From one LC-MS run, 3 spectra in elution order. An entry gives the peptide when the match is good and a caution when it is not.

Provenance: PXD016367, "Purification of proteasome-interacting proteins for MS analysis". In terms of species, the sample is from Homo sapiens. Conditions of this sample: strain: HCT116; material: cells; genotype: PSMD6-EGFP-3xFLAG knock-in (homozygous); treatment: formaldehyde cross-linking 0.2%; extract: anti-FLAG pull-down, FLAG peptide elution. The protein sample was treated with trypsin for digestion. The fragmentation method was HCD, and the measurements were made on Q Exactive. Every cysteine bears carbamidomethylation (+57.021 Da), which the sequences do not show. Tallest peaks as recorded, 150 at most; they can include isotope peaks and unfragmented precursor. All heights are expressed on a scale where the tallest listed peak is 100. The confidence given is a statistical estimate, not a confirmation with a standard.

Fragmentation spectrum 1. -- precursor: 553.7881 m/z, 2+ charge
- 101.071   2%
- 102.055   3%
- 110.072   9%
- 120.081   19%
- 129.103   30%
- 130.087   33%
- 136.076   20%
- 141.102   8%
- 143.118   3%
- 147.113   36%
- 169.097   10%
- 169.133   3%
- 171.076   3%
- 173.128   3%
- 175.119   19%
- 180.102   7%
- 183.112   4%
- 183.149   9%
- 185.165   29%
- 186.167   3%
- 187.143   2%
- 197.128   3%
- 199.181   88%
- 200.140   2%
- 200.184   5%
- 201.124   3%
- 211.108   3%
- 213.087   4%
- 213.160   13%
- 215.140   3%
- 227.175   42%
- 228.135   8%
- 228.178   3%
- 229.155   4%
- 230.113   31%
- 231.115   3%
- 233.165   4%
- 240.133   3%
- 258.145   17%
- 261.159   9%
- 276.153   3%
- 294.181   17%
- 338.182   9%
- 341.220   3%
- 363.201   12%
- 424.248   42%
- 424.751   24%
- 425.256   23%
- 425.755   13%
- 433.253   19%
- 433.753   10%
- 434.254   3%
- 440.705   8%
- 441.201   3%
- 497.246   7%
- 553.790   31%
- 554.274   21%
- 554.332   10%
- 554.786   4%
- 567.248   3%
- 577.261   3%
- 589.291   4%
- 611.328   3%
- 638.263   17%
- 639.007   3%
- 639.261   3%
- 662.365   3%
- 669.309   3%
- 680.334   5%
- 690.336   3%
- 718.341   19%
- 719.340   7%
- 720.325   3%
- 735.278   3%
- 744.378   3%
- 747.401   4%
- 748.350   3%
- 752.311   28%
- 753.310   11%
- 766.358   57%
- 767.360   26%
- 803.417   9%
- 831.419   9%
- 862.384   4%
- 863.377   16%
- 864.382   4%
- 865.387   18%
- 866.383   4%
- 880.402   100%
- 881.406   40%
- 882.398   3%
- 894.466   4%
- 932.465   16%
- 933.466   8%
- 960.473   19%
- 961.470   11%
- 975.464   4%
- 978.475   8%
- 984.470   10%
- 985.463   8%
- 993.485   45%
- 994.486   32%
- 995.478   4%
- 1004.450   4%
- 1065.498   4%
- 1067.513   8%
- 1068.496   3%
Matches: {"ILNPEEIEK + a sodium ion in place of a proton (+21.982 Da) (site open)": "90%"}
Ions assigned: 147.113 y1; 276.153 y2; 669.309 y5; 766.358 y6; 880.402 y7; 440.705 y7++; 993.485 y8; 497.246 y8++; 227.175 b2; 341.220 b3; 589.291 b5; 718.341 b6; 831.419 b7; 960.473 b8; 129.103 y1-H2O; 130.087 y1-NH3; 258.145 y2-H2O; 748.350 y6-H2O; 862.384 y7-H2O; 863.377 y7-NH3; 975.464 y8-H2O; 199.181 a2; 932.465 a8; 553.790 precursor++; 200.140 internal-LN-CO; 228.135 internal-LN; 102.055 E immonium; 200.184 a2 isotope; 228.178 b2 isotope; 719.340 b6 isotope; 767.360 y6 isotope; 864.382 y7-NH3 isotope; 881.406 y7 isotope; 933.466 a8 isotope; 961.470 b8 isotope; 994.486 y8 isotope

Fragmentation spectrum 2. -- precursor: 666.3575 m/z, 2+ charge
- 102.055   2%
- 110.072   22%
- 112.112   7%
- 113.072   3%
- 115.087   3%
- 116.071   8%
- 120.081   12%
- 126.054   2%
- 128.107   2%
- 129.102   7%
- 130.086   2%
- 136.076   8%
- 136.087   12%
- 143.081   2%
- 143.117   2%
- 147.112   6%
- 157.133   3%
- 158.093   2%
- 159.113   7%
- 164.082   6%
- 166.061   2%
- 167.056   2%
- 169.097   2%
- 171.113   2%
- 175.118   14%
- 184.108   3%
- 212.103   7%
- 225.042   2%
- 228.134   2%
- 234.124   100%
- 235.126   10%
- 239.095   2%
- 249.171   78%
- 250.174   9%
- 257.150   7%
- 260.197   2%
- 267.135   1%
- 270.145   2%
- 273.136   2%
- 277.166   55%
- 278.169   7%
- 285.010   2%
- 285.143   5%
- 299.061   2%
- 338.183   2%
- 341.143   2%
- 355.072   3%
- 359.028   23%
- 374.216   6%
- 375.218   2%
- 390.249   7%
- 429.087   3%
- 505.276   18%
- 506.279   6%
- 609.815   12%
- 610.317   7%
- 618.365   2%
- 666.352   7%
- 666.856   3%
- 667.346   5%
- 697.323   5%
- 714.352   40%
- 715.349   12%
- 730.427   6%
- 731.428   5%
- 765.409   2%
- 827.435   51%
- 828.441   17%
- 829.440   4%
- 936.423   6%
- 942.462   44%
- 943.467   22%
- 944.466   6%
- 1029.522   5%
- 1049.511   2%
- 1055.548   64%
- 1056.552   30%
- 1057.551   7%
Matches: {"[Delta:H(2)C(2)]-IHIDLPNEQAR": "45%"}
Ions assigned: 175.118 y1; 374.216 y3; 714.352 y6; 827.435 y7; 942.462 y8; 1055.548 y9; 277.166 b2; 390.249 b3; 505.276 b4; 618.365 b5; 158.093 y1-NH3; 697.323 y6-NH3; 112.112 a1; 249.171 a2; 666.352 precursor++; 184.108 internal-PN-CO; 212.103 internal-PN; 341.143 internal-PNE; 102.055 E immonium; 110.072 H immonium; 250.174 a2 isotope; 278.169 b2 isotope; 375.218 y3 isotope; 506.279 b4 isotope; 666.856 precursor++ isotope; 715.349 y6 isotope; 828.441 y7 isotope; 829.440 y7 2nd isotope; 943.467 y8 isotope; 944.466 y8 2nd isotope; 1056.552 y9 isotope; 1057.551 y9 2nd isotope

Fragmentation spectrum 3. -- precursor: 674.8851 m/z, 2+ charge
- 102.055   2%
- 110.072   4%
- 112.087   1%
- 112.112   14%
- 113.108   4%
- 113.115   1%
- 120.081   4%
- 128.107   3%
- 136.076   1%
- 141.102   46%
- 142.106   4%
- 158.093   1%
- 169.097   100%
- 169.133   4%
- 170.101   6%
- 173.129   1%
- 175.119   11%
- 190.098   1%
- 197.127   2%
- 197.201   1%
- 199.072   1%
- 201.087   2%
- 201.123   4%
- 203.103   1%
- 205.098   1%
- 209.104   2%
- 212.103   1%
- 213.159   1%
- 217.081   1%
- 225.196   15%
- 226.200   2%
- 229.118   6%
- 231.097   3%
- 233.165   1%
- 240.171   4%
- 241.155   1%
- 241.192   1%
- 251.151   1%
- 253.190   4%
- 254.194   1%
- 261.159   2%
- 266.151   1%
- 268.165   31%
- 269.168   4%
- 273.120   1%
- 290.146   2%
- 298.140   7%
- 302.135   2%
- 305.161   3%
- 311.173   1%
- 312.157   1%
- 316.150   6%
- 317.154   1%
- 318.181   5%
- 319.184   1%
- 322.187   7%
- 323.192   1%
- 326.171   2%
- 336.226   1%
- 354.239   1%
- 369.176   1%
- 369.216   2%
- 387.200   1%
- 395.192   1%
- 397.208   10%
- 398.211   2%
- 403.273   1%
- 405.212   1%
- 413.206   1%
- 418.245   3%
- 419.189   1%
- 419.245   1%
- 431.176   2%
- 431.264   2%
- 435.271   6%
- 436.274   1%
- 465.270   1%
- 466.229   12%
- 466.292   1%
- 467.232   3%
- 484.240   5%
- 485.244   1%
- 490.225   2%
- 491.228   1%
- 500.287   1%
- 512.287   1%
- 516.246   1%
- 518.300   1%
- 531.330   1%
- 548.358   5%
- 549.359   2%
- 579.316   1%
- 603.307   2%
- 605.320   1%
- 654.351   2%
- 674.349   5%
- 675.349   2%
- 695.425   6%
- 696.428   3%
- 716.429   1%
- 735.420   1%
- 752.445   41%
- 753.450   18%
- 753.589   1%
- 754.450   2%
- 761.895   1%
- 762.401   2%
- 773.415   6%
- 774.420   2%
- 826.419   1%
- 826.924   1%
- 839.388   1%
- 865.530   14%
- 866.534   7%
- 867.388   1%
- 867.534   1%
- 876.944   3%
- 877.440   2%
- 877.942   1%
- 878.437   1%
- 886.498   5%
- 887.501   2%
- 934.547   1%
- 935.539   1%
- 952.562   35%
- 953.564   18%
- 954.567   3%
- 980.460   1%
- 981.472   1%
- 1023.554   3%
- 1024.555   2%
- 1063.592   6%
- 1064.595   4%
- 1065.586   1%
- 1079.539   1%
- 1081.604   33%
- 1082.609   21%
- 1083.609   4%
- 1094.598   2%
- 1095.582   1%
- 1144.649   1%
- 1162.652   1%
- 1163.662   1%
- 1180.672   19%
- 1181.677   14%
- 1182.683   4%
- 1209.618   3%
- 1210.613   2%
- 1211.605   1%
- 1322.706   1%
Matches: {"[Delta:H(2)C(2)]-AAVESLGFILFR": "85%"}
Ions assigned: 175.119 y1; 322.187 y2; 435.271 y3; 548.358 y4; 695.425 y5; 752.445 y6; 865.530 y7; 952.562 y8; 1081.604 y9; 1180.672 y10; 169.097 b2; 268.165 b3; 397.208 b4; 484.240 b5; 654.351 b7; 158.093 y1-NH3; 305.161 y2-NH3; 418.245 y3-NH3; 531.330 y4-NH3; 735.420 y6-NH3; 934.547 y8-H2O; 1063.592 y9-H2O; 1162.652 y10-H2O; 466.229 b5-H2O; 579.316 b6-H2O; 141.102 a2; 240.171 a3; 369.216 a4; 173.129 internal-SL-CO; 199.072 internal-ES-H2O; 201.123 internal-SL; 205.098 internal-GF; 217.081 internal-ES; 229.118 internal-VE; 233.165 internal-FI-CO; 261.159 internal-FI; 298.140 internal-VES-H2O; 316.150 internal-VES; 318.181 internal-LGF; 405.212 internal-SLGF; 431.264 internal-LGFI; 102.055 E immonium; 112.087 R-NH3 immonium; 120.081 F immonium; 142.106 a2 isotope; 170.101 b2 isotope; 269.168 b3 isotope; 317.154 internal-VES isotope; 319.184 internal-LGF isotope; 323.192 y2 isotope; 398.211 b4 isotope; 419.245 y3-NH3 isotope; 436.274 y3 isotope; 467.232 b5-H2O isotope; 485.244 b5 isotope; 549.359 y4 isotope; 696.428 y5 isotope; 753.450 y6 isotope; 754.450 y6 2nd isotope; 866.534 y7 isotope; 867.534 y7 2nd isotope; 953.564 y8 isotope; 954.567 y8 2nd isotope; 1064.595 y9-H2O isotope; 1082.609 y9 isotope; 1083.609 y9 2nd isotope; 1163.662 y10-H2O isotope; 1181.677 y10 isotope; 1182.683 y10 2nd isotope